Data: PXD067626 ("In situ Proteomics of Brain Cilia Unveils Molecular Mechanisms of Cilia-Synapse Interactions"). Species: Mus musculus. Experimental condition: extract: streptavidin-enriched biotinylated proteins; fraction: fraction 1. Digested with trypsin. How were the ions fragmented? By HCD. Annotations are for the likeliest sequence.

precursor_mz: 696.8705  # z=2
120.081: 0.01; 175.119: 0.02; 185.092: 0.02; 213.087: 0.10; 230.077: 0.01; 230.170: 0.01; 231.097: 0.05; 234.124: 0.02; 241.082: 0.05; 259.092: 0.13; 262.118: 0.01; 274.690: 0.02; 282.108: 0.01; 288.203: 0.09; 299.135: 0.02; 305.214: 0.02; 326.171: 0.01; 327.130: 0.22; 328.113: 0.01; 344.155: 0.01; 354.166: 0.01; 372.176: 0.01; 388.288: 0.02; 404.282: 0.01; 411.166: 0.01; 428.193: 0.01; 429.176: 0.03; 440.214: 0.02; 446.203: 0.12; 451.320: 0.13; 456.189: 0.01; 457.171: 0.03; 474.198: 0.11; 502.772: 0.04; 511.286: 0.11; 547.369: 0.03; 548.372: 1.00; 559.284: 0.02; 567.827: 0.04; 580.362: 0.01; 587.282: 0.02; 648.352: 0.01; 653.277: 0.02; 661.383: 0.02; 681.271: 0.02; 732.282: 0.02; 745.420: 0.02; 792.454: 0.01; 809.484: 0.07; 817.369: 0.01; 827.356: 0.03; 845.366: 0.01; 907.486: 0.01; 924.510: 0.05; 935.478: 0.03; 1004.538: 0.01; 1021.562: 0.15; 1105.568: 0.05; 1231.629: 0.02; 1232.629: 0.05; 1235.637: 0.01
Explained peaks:
- 451.320: y1 +K[TMTpro]
- 548.372: y2 +P
- 809.484: y4 +NF
- 924.510: y5 +D
- 1021.562: y6 +P
- 511.286: y6 2+
- 567.827: y7 2+ +L
- 259.092: b2 +EE
- 372.176: b3 +L
- 845.366: b7
- 792.454: y4-NH3
- 907.486: y5-NH3
- 1004.538: y6-NH3
- 502.772: y6-NH3 2+
- 241.082: b2-H2O
- 354.166: b3-H2O
- 681.271: b6-NH3
- 827.356: b7-H2O
- 231.097: a2
- 817.369: a7
- 185.092: internal PD-CO
- 213.087: internal PD
- 230.077: internal DN
- 234.124: internal NF-CO
- 262.118: internal NF
- 326.171: internal LPD
- 327.130: internal PDN
- 440.214: internal LPDN
- 474.198: internal PDNF
- 120.081: imm F
- 305.214: whole tag
Top hit: EELPDNFPK[TMTpro]
Certainty: 99%
Alternatives: none close
Modified residues: a TMTpro tag on K9
Calculated monoisotopic mass: 1391.7257 Da
Mass error: +0.5 ppm
Share of listed intensity explained: 76%
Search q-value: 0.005
Organism: Mus musculus